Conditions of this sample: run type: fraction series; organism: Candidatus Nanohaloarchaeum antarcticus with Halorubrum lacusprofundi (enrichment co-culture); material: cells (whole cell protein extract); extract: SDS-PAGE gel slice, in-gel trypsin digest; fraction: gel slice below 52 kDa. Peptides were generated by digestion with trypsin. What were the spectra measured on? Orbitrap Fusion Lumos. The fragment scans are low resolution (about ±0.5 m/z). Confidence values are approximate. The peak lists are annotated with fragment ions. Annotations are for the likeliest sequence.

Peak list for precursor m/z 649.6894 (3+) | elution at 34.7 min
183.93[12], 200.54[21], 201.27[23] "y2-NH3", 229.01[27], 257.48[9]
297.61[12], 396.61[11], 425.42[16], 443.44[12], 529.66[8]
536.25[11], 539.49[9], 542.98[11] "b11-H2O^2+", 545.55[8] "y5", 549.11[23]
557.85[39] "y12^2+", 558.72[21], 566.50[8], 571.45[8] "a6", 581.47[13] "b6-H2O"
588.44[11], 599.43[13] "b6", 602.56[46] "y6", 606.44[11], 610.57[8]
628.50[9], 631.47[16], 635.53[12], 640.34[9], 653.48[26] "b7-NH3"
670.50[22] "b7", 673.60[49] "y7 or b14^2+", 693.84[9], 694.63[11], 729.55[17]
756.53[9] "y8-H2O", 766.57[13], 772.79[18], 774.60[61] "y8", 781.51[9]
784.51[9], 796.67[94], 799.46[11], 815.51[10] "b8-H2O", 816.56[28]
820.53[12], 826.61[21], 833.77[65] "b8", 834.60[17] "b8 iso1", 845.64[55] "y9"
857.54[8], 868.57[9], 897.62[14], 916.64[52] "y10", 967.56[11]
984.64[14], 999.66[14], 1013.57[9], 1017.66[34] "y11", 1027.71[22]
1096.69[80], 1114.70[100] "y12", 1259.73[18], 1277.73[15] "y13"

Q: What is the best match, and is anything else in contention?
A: {"NLSVNAAYPTAATAGTLLAK": "99%"}

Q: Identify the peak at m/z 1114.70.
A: Peak m/z 1114.70 -> y12: the last 12 residues (PTAATAGTLLAK), charge 1+.